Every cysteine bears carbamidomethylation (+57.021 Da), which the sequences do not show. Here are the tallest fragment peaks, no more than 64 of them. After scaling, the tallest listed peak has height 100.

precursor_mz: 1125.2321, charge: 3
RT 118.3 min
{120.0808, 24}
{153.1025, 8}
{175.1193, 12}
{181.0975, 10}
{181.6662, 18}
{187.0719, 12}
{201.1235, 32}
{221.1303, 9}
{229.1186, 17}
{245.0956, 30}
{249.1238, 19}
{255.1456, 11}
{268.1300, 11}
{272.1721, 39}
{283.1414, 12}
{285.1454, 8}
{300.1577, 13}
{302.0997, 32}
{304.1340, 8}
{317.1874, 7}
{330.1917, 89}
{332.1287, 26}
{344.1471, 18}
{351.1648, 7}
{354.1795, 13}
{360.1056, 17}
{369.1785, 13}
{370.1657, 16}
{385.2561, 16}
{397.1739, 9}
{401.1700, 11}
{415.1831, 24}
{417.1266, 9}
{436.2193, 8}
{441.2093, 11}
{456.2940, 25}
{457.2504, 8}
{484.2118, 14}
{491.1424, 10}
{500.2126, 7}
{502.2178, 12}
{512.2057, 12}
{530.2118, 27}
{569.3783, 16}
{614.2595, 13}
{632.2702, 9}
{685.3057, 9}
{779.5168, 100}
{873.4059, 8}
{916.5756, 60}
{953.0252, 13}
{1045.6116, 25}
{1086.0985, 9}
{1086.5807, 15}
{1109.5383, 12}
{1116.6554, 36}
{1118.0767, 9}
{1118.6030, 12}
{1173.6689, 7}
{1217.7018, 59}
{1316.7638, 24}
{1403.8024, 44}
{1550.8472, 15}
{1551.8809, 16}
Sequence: DLDGELFTFTPM[+15.9949]SPANAFSVTAEHPLLAIPR
Confidence in the match: 99%
Theoretical neutral mass: 3372.6700 Da; Explained intensity: 66%; Species: Mycobacterium tuberculosis; Measured neutral mass: 3372.674 Da; Order not shown by the fragments: D1-L2, L6-T10, P11-F18, P25-L26
Fragment annotation:
- 120.0808: imm. F
- 175.1193: y1
- 187.0719: int(GE)
- 201.1235: a2
- 221.1303: int(FT-CO)
- 229.1186: b2
- 245.0956: int(PM[+15.9949])
- 249.1238: int(FT)
- 255.1456: y2-NH3
- 272.1721: y2
- 283.1414: int(PAN)
- 300.1577: int(GEL)
- 302.0997: int(DGE)
- 332.1287: int(PM[+15.9949]S)
- 344.1471: b3
- 354.1795: int(PANA)
- 385.2561: y3
- 401.1700: b4
- 415.1831: int(LDGE)
- 456.2940: y4
- 502.2178: a5
- 530.2118: b5
- 569.3783: y5
- 614.2595: int(PM[+15.9949]SPAN)
- 779.5168: y7
- 873.4059: b8-H2O
- 916.5756: y8
- 1045.6116: y9
- 1116.6554: y10
- 1118.0767: y21²⁺
- 1217.7018: y11
- 1316.7638: y12
- 1403.8024: y13

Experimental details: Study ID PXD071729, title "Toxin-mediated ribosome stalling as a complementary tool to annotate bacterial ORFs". The sample is from Mycobacterium tuberculosis H37Rv. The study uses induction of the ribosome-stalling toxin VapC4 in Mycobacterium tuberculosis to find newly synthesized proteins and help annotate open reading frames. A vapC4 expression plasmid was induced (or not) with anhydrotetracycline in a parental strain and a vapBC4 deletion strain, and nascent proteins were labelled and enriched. The peptides result from digestion with trypsin. Acquisition was done on Orbitrap Eclipse.